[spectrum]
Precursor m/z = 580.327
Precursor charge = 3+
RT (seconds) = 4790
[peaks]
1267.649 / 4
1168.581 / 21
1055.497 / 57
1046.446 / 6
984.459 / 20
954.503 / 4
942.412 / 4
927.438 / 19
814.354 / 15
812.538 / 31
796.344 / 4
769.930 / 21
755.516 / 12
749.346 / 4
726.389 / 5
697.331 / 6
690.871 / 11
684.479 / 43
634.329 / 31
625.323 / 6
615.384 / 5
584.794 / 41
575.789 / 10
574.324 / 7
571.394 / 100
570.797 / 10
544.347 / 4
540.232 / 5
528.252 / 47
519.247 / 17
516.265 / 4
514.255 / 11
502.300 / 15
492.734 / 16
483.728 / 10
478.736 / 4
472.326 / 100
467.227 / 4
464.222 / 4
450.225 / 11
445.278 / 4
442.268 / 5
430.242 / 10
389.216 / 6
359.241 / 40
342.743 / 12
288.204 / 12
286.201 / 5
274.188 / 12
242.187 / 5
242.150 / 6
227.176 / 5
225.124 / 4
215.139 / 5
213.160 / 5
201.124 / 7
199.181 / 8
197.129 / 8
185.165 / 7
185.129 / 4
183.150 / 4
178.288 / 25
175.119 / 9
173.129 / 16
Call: SISGHSMGGLGALVLALR
Est. probability: 99%
Modifications: none
Elemental formula: C75H131N23O22S
Bonds covered: 10 of 17
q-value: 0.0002
Order taken from the database: S1-I2, S3-G9
Fragment assignments: 173.129 a2; 175.119 y1; 185.129 internal-AL; 185.165 internal-LV-28; 201.124 b2; 213.160 internal-LV; 242.150 internal-LGA; 286.201 y5(2+); 288.204 y2; 342.743 y6(2+); 359.241 y3; 464.222 b10(2+); 472.326 y4; 483.728 b11-18(2+); 492.734 b11(2+); 519.247 b12-18(2+); 528.252 b12(2+); 571.394 y5; 574.324 prec-18(3+); 575.789 b13-18(2+); 584.794 b13(2+); 625.323 b14-18(2+); 634.329 b14(2+); 684.479 y6; 690.871 b15(2+); 726.389 b16(2+); 755.516 y7; 769.930 y16(2+); 796.344 b9-18; 812.538 y8; 814.354 b9; 927.438 b10; 984.459 b11; 1055.497 b12; 1168.581 b13; 1267.649 b14

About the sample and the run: Biological source: Escherichia coli. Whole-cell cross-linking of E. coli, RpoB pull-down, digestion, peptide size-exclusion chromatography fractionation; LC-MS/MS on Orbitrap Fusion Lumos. Conditions of this sample: fraction: peptide SEC fraction 9. The proteins were cleaved with trypsin. Spectra from Orbitrap Fusion Lumos, fragmentation method HCD.